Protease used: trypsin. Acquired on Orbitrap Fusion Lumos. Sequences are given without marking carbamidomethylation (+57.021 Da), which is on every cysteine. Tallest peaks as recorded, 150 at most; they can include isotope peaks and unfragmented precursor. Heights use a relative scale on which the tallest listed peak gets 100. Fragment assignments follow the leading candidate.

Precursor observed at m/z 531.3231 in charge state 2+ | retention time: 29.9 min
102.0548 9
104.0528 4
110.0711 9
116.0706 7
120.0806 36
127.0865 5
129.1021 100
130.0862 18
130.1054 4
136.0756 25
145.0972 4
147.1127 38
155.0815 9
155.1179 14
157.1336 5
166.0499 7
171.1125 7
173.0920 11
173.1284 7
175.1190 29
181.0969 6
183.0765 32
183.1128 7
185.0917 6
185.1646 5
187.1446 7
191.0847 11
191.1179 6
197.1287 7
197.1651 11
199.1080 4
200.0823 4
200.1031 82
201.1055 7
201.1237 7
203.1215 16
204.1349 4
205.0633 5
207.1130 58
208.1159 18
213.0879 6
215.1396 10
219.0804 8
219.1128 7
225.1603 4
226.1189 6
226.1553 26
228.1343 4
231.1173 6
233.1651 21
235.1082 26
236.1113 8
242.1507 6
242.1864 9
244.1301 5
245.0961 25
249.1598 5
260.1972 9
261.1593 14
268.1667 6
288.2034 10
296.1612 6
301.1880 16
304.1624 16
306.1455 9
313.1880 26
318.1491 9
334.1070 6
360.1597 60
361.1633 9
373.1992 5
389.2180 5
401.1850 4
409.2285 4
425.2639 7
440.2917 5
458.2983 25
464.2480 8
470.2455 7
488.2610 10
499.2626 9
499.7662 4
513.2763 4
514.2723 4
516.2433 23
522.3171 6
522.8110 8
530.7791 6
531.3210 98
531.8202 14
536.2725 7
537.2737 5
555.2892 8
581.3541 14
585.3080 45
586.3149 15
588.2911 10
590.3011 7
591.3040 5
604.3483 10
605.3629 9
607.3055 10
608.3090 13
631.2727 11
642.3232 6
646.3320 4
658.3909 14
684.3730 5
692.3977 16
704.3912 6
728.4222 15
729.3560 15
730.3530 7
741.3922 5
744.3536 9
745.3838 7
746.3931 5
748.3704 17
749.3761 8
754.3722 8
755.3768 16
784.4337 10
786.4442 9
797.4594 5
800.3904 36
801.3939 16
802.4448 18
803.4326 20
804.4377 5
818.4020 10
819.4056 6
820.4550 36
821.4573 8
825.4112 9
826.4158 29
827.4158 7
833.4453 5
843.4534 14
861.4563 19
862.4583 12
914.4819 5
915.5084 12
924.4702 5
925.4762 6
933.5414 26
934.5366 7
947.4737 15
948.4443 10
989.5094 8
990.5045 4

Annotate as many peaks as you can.
147.1127  y(1) +K
260.1972  y(2) +L
458.2983  y(4) +PT
605.3629  y(5) +F
692.3977  y(6) +S
820.4550  y(7) +Q
933.5414  y(8) +I
242.1864  b(2) +KI
604.3483  b(5) +QSF
802.4448  b(7) +PT
129.1021  y(1)-H2O
130.0862  y(1)-NH3
440.2917  y(4)-H2O
803.4326  y(7)-NH3
225.1603  b(2)-NH3
684.3730  b(6)-NH3
784.4337  b(7)-H2O
522.3171  parent-H2O²⁺
522.8110  parent-NH3²⁺
531.3210  parent²⁺
120.0806  imm F
130.1054  y(1)-H2O 13C
531.8202  parent²⁺ 13C
804.4377  y(7)-NH3 13C
821.4573  y(7) 13C
934.5366  y(8) 13C

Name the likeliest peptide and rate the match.
KIQSFPTLK
Confidence: 99%

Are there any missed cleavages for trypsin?
1 missed: after K1.

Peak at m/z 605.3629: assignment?
The peak at m/z 605.3629 is the ion y(5), which here means the last 5 residues (FPTLK), charge 1+.

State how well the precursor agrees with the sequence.
theoretical_mz=531.3213; error=+3.4 ppm.

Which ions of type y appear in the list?
y1, y2, y4, y5, y6, y7 and y8.